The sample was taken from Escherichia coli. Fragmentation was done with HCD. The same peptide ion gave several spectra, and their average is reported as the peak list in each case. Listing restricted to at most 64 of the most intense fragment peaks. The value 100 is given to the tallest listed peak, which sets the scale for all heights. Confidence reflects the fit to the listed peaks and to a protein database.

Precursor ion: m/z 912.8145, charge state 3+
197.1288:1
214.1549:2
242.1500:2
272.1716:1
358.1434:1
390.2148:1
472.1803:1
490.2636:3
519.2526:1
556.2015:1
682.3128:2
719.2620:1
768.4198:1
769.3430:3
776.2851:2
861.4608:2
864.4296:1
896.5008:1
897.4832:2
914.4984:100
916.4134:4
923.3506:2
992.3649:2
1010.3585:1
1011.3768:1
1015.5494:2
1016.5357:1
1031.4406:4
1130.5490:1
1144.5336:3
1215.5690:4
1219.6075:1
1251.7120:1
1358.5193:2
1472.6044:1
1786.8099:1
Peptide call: IDRDVINALIAGHFADPFSVLGMHK (confidence 60%) or none of these (confidence 40%)
Interpreted peaks:
197.1288:1 ?
214.1549:2 ?
242.1500:2 ?
272.1716:1 ?
358.1434:1 ?
390.2148:1 ?
472.1803:1 ?
490.2636:3 ?
519.2526:1 ?
556.2015:1 ?
682.3128:2 ?
719.2620:1 ?
768.4198:1 b_14^2+
769.3430:3 ?
776.2851:2 ?
861.4608:2 b_16^2+
864.4296:1 ?
896.5008:1 ?
897.4832:2 b_8
914.4984:100 ?
916.4134:4 ?
923.3506:2 ?
992.3649:2 ?
1010.3585:1 ?
1011.3768:1 ?
1015.5494:2 y_9
1016.5357:1 y_9 M+1
1031.4406:4 ?
1130.5490:1 y_10
1144.5336:3 ?
1215.5690:4 ?
1219.6075:1 ?
1251.7120:1 b_12
1358.5193:2 ?
1472.6044:1 ?
1786.8099:1 ?